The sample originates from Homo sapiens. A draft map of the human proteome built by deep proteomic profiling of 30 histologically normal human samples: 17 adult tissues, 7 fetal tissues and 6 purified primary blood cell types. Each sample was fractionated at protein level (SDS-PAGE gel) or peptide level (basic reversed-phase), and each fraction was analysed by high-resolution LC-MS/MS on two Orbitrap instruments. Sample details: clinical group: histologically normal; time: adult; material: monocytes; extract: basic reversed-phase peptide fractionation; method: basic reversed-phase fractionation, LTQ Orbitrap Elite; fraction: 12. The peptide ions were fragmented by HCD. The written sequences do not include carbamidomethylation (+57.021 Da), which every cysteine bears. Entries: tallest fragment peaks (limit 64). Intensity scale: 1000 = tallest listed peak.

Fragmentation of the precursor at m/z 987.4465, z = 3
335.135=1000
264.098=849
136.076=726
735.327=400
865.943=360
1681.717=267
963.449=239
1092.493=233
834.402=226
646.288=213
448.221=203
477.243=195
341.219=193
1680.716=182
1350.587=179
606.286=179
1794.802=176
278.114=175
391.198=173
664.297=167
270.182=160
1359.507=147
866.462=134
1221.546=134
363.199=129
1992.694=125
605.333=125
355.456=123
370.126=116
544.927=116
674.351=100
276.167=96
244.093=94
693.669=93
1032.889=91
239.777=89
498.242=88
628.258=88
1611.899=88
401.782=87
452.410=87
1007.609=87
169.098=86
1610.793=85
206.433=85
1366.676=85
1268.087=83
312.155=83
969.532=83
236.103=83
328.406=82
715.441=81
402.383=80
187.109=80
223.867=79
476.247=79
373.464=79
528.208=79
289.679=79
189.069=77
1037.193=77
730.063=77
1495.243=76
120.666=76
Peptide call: [Carbamyl]-GYALDTLYNIISNEEEEEVEENSTR
Certainty: 99%
Other contenders: none found
Modified residues: carbamylation on the N-terminus
Molecular formula: C124H190N32O52
Theoretical neutral mass: 2959.3207 Da
Precursor error: -1.0 ppm
Share of listed intensity explained: 61%
Cleavages seen: 15 of 24
Source protein: General vesicular transport factor p115 (USO1, O60763)
Position in protein: 80-104
Species: Homo sapiens
Neutral mass: 2959.318 Da
Order taken from the database: G1-Y2, D5-T6, L7-I11, S12-E14, T24-R25
Ion assignments: 136.076 [immonium Y]; 236.103 [a2]; 244.093 [NE internal]; 264.098 [b2]; 276.167 [y2]; 278.114 [YN internal]; 335.135 [b3]; 341.219 [NII internal]; 363.199 [y3]; 391.198 [LYN internal]; 448.221 [b4]; 477.243 [y4]; 606.286 [y5]; 646.288 [b6-H2O]; 664.297 [b6]; 735.327 [y6]; 834.402 [y7]; 963.449 [y8]; 1092.493 [y9]; 1221.546 [y10]; 1350.587 [y11]; 1610.793 [b14]; 1680.716 [y14]; 1681.717 [y14 isotope]